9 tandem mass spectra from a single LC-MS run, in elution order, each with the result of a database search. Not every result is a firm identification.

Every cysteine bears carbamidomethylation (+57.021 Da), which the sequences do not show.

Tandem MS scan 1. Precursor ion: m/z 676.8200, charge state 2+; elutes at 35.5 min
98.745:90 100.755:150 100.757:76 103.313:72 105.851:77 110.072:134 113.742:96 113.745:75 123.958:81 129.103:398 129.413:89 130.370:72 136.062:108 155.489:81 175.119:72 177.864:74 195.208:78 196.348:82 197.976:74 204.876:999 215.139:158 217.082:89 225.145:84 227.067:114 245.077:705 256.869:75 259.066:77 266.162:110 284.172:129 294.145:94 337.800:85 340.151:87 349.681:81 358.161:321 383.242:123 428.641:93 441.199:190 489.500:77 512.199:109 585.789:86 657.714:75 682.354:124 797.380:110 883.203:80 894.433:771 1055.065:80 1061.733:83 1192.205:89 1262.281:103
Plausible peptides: no peptide assigned

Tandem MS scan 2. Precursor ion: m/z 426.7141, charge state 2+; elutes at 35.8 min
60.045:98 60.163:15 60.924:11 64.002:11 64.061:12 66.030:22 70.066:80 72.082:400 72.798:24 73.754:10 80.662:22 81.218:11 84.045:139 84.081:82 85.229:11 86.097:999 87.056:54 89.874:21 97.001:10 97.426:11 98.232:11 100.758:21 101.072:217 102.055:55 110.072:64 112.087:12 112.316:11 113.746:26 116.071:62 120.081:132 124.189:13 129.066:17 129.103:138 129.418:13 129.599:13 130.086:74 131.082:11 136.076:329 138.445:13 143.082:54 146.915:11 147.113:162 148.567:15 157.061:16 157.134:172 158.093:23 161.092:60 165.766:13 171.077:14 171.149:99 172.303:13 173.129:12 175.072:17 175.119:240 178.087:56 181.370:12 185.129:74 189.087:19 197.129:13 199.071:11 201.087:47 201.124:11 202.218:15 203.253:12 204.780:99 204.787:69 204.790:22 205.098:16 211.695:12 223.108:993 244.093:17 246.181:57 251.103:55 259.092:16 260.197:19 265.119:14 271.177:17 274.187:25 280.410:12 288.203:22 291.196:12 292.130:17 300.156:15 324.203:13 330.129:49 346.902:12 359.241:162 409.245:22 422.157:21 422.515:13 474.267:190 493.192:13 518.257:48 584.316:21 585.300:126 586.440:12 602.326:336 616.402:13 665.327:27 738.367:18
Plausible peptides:
#1 SYQDALR - probable, 85%
#2 other - outside chance, 15%
Annotation:
a1: 60.045
immonium Q-NH3: 84.045
immonium L/I: 86.097
immonium Q: 101.072
immonium R-NH3: 112.087
immonium Y: 136.076
int(AL-CO): 157.134
y1-NH3: 158.093
y1: 175.119
int(AL): 185.129
a2: 223.108
int(QD): 244.093
b2: 251.103
y2-NH3: 271.177
y2: 288.203
int(YQ): 292.130
int(DAL): 300.156
y3: 359.241
y4: 474.267
y5-H2O: 584.316
y5-NH3: 585.300
y5: 602.326

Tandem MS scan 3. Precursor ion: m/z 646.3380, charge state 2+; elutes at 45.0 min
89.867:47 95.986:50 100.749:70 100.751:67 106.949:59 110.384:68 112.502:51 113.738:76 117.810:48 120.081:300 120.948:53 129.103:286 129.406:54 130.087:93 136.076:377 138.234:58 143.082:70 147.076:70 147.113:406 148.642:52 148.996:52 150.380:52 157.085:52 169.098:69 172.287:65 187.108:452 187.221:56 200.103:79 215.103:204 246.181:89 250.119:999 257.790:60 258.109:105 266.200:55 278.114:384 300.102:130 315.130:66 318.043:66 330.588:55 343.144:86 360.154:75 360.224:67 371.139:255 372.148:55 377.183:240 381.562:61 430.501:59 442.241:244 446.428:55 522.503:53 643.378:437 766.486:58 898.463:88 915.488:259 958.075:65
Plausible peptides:
#1 NYVSNAPSVNVK - probable, 85%
#2 other - outside chance, 15%
Annotation:
y1-H2O: 129.103
y1-NH3: 130.087
immonium Y: 136.076
y1: 147.113
int(AP): 169.098
int(VS): 187.108
y2: 246.181
a2: 250.119
b2: 278.114
b3-NH3: 360.154
y3: 360.224
b3: 377.183
y6: 643.378
y9-NH3: 898.463
y9: 915.488

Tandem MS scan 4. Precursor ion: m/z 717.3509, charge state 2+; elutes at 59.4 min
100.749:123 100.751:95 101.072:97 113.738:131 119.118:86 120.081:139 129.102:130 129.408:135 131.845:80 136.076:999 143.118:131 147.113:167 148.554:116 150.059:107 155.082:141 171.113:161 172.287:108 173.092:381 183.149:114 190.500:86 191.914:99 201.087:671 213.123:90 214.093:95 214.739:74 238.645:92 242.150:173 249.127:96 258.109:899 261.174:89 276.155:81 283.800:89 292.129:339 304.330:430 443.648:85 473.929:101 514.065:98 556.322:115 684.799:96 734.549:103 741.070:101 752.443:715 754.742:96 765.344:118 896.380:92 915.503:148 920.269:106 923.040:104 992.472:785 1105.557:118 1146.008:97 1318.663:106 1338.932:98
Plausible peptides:
#1 AEGALGAVDCTLEK - probable, 95%
Annotation:
y1-H2O: 129.102
y1: 147.113
a2: 173.092
b2: 201.087
int(GAL): 242.150
b3: 258.109
y2: 276.155
y6: 765.344
y9: 992.472
y10: 1105.557

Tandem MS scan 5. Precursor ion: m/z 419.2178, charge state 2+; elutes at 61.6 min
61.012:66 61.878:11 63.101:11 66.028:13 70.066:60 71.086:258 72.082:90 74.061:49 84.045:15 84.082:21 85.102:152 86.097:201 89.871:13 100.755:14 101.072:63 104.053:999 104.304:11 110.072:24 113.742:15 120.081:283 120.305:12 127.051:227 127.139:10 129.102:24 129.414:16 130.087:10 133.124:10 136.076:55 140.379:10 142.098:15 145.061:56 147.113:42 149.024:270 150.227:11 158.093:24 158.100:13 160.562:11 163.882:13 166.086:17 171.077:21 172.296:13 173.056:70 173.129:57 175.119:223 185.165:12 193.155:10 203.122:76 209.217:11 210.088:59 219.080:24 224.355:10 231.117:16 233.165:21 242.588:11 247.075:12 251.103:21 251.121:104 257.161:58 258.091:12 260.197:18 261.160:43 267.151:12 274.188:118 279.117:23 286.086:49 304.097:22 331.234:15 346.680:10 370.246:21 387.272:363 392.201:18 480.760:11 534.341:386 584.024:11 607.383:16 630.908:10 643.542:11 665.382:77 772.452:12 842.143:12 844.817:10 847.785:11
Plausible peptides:
#1 GDMFLVR - favoured, 80%
#2 other - outside chance, 20%
Annotation:
immonium V: 72.082
immonium L/I: 86.097
immonium M: 104.053
immonium F: 120.081
a2: 145.061
y1-NH3: 158.093
b2: 173.056
y1: 175.119
int(DM-CO): 219.080
int(FL-CO): 233.165
int(DM): 247.075
int(MF-CO): 251.121
y2-NH3: 257.161
int(FL): 261.160
y2: 274.188
int(MF): 279.117
b3-H2O: 286.086
b3: 304.097
y3-NH3: 370.246
y3: 387.272
int(MFL): 392.201
y4: 534.341
y5: 665.382

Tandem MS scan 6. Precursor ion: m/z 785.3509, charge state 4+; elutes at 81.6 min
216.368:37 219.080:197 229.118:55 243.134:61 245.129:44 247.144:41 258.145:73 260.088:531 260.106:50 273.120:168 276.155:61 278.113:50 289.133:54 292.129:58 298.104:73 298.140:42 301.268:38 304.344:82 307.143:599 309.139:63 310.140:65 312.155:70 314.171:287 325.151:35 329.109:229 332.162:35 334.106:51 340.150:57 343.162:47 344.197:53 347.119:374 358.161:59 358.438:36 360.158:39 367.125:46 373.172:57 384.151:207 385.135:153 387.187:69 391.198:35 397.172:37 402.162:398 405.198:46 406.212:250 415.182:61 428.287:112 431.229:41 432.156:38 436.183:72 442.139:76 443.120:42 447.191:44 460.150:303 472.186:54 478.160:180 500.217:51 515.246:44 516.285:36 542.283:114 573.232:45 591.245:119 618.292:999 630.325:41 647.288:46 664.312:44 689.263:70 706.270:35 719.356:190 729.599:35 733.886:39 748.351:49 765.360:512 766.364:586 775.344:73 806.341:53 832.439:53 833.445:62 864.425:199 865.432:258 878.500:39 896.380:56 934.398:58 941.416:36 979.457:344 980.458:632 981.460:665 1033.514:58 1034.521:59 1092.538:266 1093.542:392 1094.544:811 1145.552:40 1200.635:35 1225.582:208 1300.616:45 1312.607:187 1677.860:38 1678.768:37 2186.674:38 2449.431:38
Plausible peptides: no peptide assigned
Seems to contain ions of: SGDSMLDVFPDVCK (2+), giving b3 260.088, y2 307.143, b4 347.119, y3 406.212, b5 478.160, b6 591.245, y5 618.292, b7 706.270, y6 765.360, y7 864.425, y8 979.457, y9 1092.538

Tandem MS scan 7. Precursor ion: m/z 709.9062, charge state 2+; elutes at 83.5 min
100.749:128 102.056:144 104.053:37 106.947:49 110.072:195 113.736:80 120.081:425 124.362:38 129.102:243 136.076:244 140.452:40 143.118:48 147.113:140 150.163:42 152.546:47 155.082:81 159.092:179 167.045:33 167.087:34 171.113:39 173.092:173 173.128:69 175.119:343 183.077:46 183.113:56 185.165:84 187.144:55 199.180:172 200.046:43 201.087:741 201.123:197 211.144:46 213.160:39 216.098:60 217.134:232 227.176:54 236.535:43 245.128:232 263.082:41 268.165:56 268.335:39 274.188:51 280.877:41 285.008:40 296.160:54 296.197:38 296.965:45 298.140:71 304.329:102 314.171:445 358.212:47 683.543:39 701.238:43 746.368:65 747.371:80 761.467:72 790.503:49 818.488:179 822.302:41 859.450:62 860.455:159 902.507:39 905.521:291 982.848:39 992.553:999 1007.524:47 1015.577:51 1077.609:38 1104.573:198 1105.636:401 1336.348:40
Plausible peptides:
#1 EAIISSGVQLFVR - secure, 98%
Annotation:
a1: 102.056
immonium F: 120.081
a2: 173.092
int(IS-CO): 173.128
y1: 175.119
b2-H2O: 183.077
int(IS-H2O): 183.113
int(II-CO): 199.180
b2: 201.087
int(IS): 201.123
int(II): 227.176
y2: 274.188
b3-H2O: 296.160
b3: 314.171
y6: 761.467
y7: 818.488
y8: 905.521
y9: 992.553
y10: 1105.636

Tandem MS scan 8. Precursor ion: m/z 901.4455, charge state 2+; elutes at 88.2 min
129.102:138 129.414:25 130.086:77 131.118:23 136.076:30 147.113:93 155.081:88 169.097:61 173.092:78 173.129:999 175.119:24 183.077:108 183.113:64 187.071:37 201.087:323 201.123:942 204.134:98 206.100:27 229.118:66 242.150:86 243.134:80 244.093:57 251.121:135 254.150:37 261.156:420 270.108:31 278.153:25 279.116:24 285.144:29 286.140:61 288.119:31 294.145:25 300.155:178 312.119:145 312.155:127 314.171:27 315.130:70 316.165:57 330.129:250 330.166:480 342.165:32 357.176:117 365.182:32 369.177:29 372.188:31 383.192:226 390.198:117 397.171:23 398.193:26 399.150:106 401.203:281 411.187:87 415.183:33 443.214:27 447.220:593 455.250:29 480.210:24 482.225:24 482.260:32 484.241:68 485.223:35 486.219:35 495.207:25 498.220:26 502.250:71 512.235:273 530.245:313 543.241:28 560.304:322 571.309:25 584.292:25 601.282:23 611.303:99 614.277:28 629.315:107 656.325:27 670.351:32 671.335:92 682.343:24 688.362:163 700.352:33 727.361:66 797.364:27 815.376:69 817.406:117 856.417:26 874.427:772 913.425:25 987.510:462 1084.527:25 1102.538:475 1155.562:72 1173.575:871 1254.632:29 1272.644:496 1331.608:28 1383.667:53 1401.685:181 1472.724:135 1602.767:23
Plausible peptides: unidentified

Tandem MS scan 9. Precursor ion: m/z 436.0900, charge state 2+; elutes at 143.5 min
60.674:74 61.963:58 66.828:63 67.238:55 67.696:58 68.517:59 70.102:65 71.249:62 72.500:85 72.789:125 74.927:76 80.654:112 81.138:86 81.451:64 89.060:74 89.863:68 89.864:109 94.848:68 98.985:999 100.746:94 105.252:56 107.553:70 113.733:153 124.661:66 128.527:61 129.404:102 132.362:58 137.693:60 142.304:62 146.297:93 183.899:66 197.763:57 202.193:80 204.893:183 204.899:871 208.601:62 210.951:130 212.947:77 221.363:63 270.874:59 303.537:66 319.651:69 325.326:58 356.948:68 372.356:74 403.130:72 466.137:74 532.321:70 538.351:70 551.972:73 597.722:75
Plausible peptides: unidentified

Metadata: The enzyme used for digestion was trypsin. The measurements were made on Q Exactive.